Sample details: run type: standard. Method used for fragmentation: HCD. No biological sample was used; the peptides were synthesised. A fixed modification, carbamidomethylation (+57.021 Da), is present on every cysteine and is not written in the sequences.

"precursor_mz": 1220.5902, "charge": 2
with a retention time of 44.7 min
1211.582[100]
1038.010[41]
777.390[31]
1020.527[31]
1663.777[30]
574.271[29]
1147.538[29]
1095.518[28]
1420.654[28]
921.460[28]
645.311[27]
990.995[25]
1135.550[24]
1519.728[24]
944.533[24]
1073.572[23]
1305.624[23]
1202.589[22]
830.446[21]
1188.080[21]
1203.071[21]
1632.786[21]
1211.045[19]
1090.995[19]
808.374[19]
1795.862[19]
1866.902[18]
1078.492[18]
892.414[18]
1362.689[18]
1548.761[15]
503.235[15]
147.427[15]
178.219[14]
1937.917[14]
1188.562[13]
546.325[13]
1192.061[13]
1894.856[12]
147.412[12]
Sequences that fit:
  LHDHAAYLVDNLWDCAGTQLK: 0.99
Modified residues: only the fixed ones
Backbone bonds with an ion: 15 of 20
Order not shown by the fragments: L1-H2, N11-L12, C15-A16, G17-Q19
Marked peaks:
m/z 503.235: b4
m/z 546.325: y5
m/z 574.271: b5
m/z 645.311: b6
m/z 777.390: y7
m/z 808.374: b7
m/z 892.414: y8
m/z 921.460: b8
m/z 1020.527: b9
m/z 1038.010: y18^2
m/z 1078.492: y9
m/z 1090.995: b19^2
m/z 1095.518: y19^2
m/z 1135.550: b10
m/z 1147.538: b20^2
m/z 1211.582: parent-H2O^2
m/z 1305.624: y11
m/z 1362.689: b12
m/z 1420.654: y12
m/z 1519.728: y13
m/z 1548.761: b13
m/z 1632.786: y14
m/z 1663.777: b14
m/z 1795.862: y15
m/z 1866.902: y16
m/z 1894.856: b16
m/z 1937.917: y17